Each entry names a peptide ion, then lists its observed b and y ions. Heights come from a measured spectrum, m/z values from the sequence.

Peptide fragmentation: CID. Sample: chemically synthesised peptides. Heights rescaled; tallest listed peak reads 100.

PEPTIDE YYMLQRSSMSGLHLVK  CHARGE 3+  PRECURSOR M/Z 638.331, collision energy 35
327.134	10	b2
359.265	7	y3
377.235	1	y7++
428.213	1	b6++
442.755	3	y8++
458.174	5	b3
471.729	3	b7++
486.271	1	y9++
496.324	2	y4
515.245	1	b8++
529.787	5	y10++
571.258	2	b4
580.765	2	b9++
607.837	5	y11++
609.408	3	y5
624.281	3	b10++
666.430	5	y6
671.867	15	y12++
728.409	28	y13++
753.462	9	y7
777.863	11	b13++
793.929	100	y14++
834.405	7	b14++
875.461	15	y15++
884.502	21	y8
942.450	2	b7
1029.482	2	b8
1058.566	1	y10

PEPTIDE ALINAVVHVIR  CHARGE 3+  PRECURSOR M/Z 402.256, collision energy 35
185.128	8	b2
298.213	1	b3
361.737	2	y6++
387.271	2	y3
454.277	11	y8++
510.819	100	y9++
917.557	2	b9

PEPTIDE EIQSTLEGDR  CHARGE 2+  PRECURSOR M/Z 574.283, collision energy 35
175.119	5	y1
243.134	9	b2
290.146	6	y2
347.167	85	y3
371.193	12	b3
453.220	45	y8++
458.225	8	b4
476.210	97	y4
509.762	2	y9++
559.272	8	b5
589.294	81	y5
672.356	10	b6
690.342	36	y6
777.374	100	y7
801.399	12	b7
858.420	1	b8
905.432	33	y8
973.447	5	b9

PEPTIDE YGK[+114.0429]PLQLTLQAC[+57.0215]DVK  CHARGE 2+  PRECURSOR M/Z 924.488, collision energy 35
361.208	2	y3
463.230	69	b3
521.239	6	y4
560.283	2	b4
592.276	12	y5
644.850	1	y11++
664.372	1	b11++
673.367	9	b5
693.376	3	y12++
720.334	11	y6
744.387	1	b12++
801.425	15	b6
814.445	22	y13++
833.419	12	y7
842.956	7	y14++
851.435	6	b14++
914.509	9	b7
934.466	15	y8
1015.557	7	b8
1047.550	20	y9
1128.641	9	b9
1175.609	9	y10
1256.700	7	b10
1288.693	2	y11
1327.737	5	b11
1385.746	100	y12
1487.767	2	b12
1602.794	6	b13

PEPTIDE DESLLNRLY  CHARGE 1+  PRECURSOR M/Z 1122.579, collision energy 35
451.266	1	y3
558.277	1	b5
565.309	2	y4
678.393	2	y5
791.477	3	y6
828.421	22	b7
878.509	54	y7
941.505	11	b8
1007.552	100	y8